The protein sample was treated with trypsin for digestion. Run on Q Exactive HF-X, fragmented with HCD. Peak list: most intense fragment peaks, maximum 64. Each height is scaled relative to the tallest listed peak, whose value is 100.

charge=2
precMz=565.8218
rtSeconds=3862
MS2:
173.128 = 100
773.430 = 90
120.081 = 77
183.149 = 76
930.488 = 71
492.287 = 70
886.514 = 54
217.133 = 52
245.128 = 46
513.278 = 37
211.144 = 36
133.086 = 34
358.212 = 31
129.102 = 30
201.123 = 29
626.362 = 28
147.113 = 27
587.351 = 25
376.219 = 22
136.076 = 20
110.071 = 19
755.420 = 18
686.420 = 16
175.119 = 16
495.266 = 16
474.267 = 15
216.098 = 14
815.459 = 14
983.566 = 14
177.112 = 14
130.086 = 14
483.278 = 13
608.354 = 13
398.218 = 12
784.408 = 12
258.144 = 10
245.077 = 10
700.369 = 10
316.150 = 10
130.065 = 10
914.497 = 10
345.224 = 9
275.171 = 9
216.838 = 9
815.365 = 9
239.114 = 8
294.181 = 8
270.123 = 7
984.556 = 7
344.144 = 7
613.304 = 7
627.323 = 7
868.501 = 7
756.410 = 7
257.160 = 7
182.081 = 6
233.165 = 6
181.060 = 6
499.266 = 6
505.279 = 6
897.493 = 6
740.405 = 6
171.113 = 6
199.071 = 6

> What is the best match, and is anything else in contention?
- FPIFIHTQK - 99%

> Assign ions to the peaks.
147.113  y1
275.171  y2
376.219  y3
513.278  y4
626.362  y5
773.430  y6
886.514  y7
983.566  y8
492.287  y8^2+
245.128  b2
358.212  b3
505.279  b4
755.420  b6
129.102  y1-18
130.086  y1-17
257.160  y2-18
258.144  y2-17
495.266  y4-18
608.354  y5-18
756.410  y6-17
868.501  y7-18
483.278  y8-18^2+
217.133  a2
183.149  PI-28 internal
211.144  PI internal
239.114  HT internal
398.218  FIH internal
499.266  FIHT internal
110.071  Imm-H
120.081  Imm-F
Another precursor seems to contribute: TVDEVIEAVR/2 at m/z 565.81, with y1 175.119, b2 201.123, b3 316.150, y3 345.224, y4 474.267, y5 587.351, y6 686.420, y7 815.459, y8 930.488